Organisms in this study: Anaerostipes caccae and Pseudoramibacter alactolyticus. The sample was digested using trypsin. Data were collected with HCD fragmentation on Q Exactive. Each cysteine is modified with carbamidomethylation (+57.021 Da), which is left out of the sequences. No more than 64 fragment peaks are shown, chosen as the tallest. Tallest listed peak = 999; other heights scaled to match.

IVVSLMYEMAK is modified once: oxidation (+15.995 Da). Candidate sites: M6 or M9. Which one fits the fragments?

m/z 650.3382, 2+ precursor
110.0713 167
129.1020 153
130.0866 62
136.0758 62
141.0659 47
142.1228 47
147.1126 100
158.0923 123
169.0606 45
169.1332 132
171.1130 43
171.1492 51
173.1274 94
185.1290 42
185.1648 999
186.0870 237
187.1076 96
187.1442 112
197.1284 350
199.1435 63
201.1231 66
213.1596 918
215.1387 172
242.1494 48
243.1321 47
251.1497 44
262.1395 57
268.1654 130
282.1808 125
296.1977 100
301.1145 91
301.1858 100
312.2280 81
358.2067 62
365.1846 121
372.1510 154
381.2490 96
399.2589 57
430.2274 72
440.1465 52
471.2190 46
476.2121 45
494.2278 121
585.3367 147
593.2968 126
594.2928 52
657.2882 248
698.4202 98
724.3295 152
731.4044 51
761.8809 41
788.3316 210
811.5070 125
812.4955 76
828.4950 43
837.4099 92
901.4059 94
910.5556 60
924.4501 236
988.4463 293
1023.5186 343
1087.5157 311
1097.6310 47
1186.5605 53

Take y3 at 365.1846, y4 at 494.2278 and y5 at 657.2882: this evidence fits M9 and not M6. So it is M9: IVVSLMYEM[+15.9949]AK.

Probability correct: 99%
Assigned peaks: {"y1-H2O": 129.1020, "y1-NH3": 130.0866, "immonium Y": 136.0758, "y1": 147.1126, "int. VV-CO": 171.1492, "a2": 185.1648, "int. VS": 187.1076, "int. VV": 199.1435, "y2-NH3": 201.1231, "b2": 213.1596, "y3-CH4SO": 301.1858, "b3": 312.2280, "y3": 365.1846, "b4-H2O": 381.2490, "b4": 399.2589, "y4-CH4SO": 430.2274, "int. YEM[+15.9949]": 440.1465, "y4-H2O": 476.2121, "y4": 494.2278, "y5": 657.2882, "y6-CH4SO": 724.3295, "y6": 788.3316, "y8-CH4SO": 924.4501, "y8": 988.4463, "y9-CH4SO": 1023.5186, "y9": 1087.5157}